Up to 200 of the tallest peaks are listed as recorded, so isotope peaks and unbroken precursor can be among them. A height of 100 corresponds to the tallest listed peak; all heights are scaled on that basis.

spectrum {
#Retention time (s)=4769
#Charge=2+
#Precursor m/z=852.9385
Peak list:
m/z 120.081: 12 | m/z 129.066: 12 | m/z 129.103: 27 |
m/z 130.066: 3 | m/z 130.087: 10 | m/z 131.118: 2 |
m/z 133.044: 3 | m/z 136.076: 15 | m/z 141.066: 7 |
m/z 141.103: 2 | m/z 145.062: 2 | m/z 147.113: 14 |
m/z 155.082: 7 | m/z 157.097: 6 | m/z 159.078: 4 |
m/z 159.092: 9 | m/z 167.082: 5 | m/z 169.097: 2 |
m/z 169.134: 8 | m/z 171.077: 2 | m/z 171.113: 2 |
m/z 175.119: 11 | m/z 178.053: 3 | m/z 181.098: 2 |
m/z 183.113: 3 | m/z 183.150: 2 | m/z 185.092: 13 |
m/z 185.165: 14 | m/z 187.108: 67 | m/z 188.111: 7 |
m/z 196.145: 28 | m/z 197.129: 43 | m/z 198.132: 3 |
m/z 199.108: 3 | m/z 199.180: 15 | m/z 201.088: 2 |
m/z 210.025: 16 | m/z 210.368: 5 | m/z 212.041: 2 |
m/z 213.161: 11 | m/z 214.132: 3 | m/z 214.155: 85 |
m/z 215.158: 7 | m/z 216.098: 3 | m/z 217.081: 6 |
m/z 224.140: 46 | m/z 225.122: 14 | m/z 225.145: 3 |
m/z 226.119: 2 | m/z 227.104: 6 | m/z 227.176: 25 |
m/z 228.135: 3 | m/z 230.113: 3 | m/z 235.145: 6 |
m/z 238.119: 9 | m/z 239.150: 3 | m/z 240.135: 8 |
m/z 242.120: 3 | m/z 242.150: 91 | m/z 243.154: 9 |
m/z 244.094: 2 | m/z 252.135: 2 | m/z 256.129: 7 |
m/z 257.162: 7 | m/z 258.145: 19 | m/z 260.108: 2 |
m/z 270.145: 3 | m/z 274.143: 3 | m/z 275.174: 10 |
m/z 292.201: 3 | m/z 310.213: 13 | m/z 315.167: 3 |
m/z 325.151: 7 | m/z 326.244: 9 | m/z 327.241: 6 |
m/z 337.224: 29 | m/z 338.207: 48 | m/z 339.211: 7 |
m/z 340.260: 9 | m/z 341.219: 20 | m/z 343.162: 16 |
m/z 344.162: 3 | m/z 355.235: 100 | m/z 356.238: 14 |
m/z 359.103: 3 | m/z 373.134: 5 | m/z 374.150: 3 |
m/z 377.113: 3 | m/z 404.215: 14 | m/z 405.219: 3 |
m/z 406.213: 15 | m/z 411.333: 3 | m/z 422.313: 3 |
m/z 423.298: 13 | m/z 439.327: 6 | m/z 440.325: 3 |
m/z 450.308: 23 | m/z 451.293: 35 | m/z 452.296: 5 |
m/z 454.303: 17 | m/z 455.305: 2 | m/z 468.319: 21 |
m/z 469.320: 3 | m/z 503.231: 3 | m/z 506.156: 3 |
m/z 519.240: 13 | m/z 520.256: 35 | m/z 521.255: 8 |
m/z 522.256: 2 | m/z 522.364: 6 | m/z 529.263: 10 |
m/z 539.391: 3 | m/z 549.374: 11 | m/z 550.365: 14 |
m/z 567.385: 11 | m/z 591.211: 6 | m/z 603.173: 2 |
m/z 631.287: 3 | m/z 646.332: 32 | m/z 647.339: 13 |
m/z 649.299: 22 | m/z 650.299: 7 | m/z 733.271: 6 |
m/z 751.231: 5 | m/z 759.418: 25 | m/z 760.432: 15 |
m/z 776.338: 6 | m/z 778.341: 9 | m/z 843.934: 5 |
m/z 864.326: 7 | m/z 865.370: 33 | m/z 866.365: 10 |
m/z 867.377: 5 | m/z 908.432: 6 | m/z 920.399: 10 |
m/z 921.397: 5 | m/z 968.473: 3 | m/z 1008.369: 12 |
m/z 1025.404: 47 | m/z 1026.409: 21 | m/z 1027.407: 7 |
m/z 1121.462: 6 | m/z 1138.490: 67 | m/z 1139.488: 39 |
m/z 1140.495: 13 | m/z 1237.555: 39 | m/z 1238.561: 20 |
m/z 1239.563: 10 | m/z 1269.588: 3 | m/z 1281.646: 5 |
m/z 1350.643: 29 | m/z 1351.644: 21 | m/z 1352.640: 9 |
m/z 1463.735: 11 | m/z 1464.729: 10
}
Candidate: QLILVLC[Carbamidomethyl]SEENMQK - 0.99
Precursor error: +2.2 ppm
Intensity explained: 66%
Cleavages seen: 12 of 13
Observed mass: 1703.862 Da
Fragment assignments: 129.103 y1-H2O+ | 130.087 y1-NH3+ | 133.044 C(cam) immonium | 147.113 y1+ | 185.165 internal LV-CO | 199.180 internal LI-CO | 213.161 internal LV | 214.155 a2+ | 215.158 a2+ iso1 | 216.098 internal EN-CO | 217.081 internal SE | 224.140 b2-H2O+ | 225.122 b2-NH3+ | 225.145 b2-H2O+ iso1 | 227.176 internal LI | 242.150 b2+ | 243.154 b2+ iso1 | 244.094 internal EN | 257.162 y2-H2O+ | 258.145 y2-NH3+ | 260.108 internal MQ | 275.174 y2+ | 326.244 internal ILV | 327.241 a3+ | 337.224 b3-H2O+ | 338.207 b3-NH3+ | 339.211 b3-NH3+ iso1 | 340.260 internal LIL | 355.235 b3+ | 356.238 b3+ iso1 | 359.103 internal C[Carbamidomethyl]SE-H2O | 373.134 internal EEN | 374.150 internal NMQ | 377.113 internal C[Carbamidomethyl]SE | 406.213 y3+ | 439.327 internal LILV | 440.325 a4+ | 450.308 b4-H2O+ | 451.293 b4-NH3+ | 452.296 b4-NH3+ iso1 | 468.319 b4+ | 469.320 b4+ iso1 | 503.231 y4-NH3+ | 506.156 internal C[Carbamidomethyl]SEE | 520.256 y4+ | 521.255 y4+ iso1 | 522.256 y4+ iso2 | 539.391 a5+ | 549.374 b5-H2O+ | 550.365 b5-NH3+ | 567.385 b5+ | 631.287 y5-H2O+ | 649.299 y5+ | 650.299 y5+ iso1 | 778.341 y6+ | 843.934 prec-H2O++ | 865.370 y7+ | 1008.369 y8-NH3+ | 1025.404 y8+ | 1026.409 y8+ iso1 | 1027.407 y8+ iso2 | 1121.462 y9-NH3+ | 1138.490 y9+ | 1139.488 y9+ iso1 | 1140.495 y9+ iso2 | 1237.555 y10+ | 1238.561 y10+ iso1 | 1239.563 y10+ iso2 | 1281.646 b11-H2O+ | 1350.643 y11+ | 1351.644 y11+ iso1 | 1352.640 y11+ iso2 | 1463.735 y12+ | 1464.729 y12+ iso1

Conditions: The enzyme used for digestion was trypsin. MS used: Q Exactive.